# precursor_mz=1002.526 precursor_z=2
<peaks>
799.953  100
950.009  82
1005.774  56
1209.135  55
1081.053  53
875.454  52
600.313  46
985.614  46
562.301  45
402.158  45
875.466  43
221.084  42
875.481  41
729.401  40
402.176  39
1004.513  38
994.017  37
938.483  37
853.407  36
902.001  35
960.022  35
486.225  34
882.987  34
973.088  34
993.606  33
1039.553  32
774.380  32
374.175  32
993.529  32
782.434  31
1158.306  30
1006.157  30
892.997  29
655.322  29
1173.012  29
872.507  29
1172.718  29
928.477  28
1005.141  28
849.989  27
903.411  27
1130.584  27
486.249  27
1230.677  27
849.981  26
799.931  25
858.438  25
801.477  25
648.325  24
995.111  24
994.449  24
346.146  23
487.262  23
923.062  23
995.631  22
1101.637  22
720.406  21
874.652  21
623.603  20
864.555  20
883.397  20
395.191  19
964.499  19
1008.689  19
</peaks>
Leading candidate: GTNEIMKELIARQIVSDS [strong, 90%]
Molecular formula: C84H146N24O30S
Monoisotopic mass: 2003.0357 Da
Cleavages seen: 6 of 17
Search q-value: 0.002
Protein match: Long-chain specific acyl-CoA dehydrogenase, mitochondrial (Acadl, P51174)
Protein positions: 413-430
Organism: Mus musculus
Observed mass: 2003.037 Da
What each peak is:
<peaks>
799.953  100 (?)
950.009  82 (b17++)
1005.774  56 (?)
1209.135  55 (?)
1081.053  53 (?)
875.454  52 (y8)
600.313  46 (?)
985.614  46 (?)
562.301  45 (?)
402.158  45 (b4)
875.466  43 (?)
221.084  42 (?)
875.481  41 (?)
729.401  40 (?)
402.176  39 (?)
1004.513  38 (?)
994.017  37 (p-NH3++)
938.483  37 (?)
853.407  36 (?)
902.001  35 (?)
960.022  35 (?)
486.225  34 (?)
882.987  34 (?)
973.088  34 (?)
993.606  33 (?)
1039.553  32 (?)
774.380  32 (b7)
374.175  32 (?)
993.529  32 (p-H2O++)
782.434  31 (?)
1158.306  30 (?)
1006.157  30 (?)
892.997  29 (?)
655.322  29 (?)
1173.012  29 (?)
872.507  29 (?)
1172.718  29 (?)
928.477  28 (?)
1005.141  28 (?)
849.989  27 (?)
903.411  27 (b8)
1130.584  27 (?)
486.249  27 (?)
1230.677  27 (y11)
849.981  26 (?)
799.931  25 (?)
858.438  25 (y8-NH3)
801.477  25 (?)
648.325  24 (y6)
995.111  24 (?)
994.449  24 (?)
346.146  23 (?)
487.262  23 (?)
923.062  23 (?)
995.631  22 (?)
1101.637  22 (y10)
720.406  21 (?)
874.652  21 (?)
623.603  20 (?)
864.555  20 (?)
883.397  20 (?)
395.191  19 (?)
964.499  19 (?)
1008.689  19 (?)
</peaks>

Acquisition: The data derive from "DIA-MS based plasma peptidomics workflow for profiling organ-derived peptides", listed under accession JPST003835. Organism(s): Mus musculus. Recorded for this sample: material: liver; extract: endogenous peptide extract. These are peptides measured without any protease digest. Which instrument? timsTOF HT.